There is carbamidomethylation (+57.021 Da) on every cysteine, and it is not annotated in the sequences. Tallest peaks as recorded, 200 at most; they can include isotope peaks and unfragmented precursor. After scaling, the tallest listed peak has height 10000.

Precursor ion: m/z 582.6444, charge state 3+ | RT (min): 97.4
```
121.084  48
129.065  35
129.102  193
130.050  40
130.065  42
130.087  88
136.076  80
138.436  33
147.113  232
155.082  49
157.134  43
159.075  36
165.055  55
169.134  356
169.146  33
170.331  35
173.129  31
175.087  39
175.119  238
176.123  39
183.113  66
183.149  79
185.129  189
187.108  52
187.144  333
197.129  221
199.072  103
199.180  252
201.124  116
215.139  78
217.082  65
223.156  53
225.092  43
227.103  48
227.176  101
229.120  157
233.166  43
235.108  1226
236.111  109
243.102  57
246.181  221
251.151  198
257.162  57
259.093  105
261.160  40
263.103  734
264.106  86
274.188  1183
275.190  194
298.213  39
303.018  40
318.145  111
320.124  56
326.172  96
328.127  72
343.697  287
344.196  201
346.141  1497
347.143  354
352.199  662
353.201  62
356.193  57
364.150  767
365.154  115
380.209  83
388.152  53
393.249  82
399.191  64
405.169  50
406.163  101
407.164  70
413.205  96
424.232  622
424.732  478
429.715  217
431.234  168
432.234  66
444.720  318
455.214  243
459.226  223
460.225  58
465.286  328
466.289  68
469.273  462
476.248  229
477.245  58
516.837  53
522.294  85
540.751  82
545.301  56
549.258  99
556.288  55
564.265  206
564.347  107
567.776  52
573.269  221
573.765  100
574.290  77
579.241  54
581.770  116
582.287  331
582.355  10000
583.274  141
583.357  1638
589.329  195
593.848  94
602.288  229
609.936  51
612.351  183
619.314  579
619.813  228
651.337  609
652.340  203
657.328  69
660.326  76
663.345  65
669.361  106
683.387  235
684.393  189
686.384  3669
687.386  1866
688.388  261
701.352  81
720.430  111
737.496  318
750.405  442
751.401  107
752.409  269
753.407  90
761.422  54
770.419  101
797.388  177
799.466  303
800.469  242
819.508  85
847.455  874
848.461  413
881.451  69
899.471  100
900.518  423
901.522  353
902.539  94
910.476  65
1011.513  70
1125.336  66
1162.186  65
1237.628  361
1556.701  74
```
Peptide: TLHIFASEPVEEFVK (99%)
Modifications: none
Precursor mass error: +4.5 ppm
Matched intensity: 19%
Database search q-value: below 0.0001
Protein: Integrin alpha-L (Itgal, P24063)
Residues the ladder does not order: T1-L2
Assignments:
129.102 → y1-H2O
130.087 → y1-NH3
147.113 → y1
187.144 → a2
197.129 → y3++
215.139 → b2
246.181 → y2
326.172 → y5++
352.199 → b3
353.201 → b3 iso1
388.152 → int(EEF-H2O)
393.249 → y3
406.163 → int(EEF)
413.205 → int(SEPV)
424.232 → y7++
424.732 → y7++ iso1
455.214 → int(EPVE)
465.286 → b4
466.289 → b4 iso1
522.294 → y4
612.351 → b5
651.337 → y5
652.340 → y5 iso1
683.387 → b6
684.393 → b6 iso1
701.352 → int(PVEEFV)
750.405 → y6
751.401 → y6 iso1
752.409 → b7-H2O
753.407 → b7-H2O iso1
770.419 → b7
847.455 → y7
848.461 → y7 iso1
881.451 → b8-H2O
899.471 → b8
Further peaks fit a co-eluting peptide: DFTLPISDVR/2 at m/z 581.81, with y1 175.119, b2 263.103, y2 274.188, b3 364.150, y4 476.248, b5 574.290, y5 589.329, y6 686.384, y7 799.466, y8 900.518

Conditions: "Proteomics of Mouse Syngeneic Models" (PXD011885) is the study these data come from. Material from Mus musculus was analysed. Sample conditions: strain: A20; tumor type: B cell lymphoma; extract: membrane-enriched fraction. Digest: trypsin. Spectra from Q Exactive, fragmentation method HCD.